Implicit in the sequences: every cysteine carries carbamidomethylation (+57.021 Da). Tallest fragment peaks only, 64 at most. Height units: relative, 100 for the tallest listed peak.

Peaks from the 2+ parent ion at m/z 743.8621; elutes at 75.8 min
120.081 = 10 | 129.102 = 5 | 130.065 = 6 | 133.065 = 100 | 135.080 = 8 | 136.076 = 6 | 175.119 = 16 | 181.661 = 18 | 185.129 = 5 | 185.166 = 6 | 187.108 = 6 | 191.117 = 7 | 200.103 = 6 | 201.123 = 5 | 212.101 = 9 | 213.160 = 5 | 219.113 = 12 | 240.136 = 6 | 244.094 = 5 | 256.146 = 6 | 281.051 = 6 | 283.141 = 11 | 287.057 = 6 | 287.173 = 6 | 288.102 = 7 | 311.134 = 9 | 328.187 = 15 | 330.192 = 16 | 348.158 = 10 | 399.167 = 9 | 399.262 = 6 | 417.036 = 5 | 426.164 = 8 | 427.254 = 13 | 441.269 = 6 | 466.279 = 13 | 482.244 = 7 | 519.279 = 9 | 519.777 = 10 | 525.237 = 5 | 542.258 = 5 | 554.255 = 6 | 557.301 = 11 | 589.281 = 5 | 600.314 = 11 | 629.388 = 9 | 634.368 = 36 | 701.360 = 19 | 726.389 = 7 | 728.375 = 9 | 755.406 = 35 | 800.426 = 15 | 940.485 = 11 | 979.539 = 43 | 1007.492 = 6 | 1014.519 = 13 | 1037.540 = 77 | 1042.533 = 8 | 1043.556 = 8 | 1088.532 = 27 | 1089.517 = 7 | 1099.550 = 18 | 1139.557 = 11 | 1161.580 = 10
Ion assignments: 175.119 (y1 +R); 466.279 (y4 +PPP); 634.368 (y6 +PA); 979.539 (y9 +PTF); 1139.557 (y10 +C); 219.113 (b2 +FA); 348.158 (b3 +E); 191.117 (a2); 120.081 (immonium F)
Shortlist: {"FAECPTFPAPPPR": "99%"}
Elemental formula: C69H99N17O18S; Calculated monoisotopic mass: 1485.7075 Da; Error: +1.5 ppm; Intensity explained: 19%; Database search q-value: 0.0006; Protein: HTH-type transcriptional repressor SmtB (smtB, P9WMI5); Protein positions: 30-42; Neutral mass: 1485.710 Da; Order taken from the database: F1-A2, P5-F7, P8-A9

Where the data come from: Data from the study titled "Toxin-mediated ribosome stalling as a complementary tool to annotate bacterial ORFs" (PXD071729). The sample under study is from Mycobacterium tuberculosis H37Rv. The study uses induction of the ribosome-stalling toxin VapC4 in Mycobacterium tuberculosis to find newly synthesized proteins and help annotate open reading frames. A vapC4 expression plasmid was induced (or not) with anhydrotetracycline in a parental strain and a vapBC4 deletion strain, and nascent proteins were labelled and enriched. Digested with trypsin. The instrument was Orbitrap Eclipse.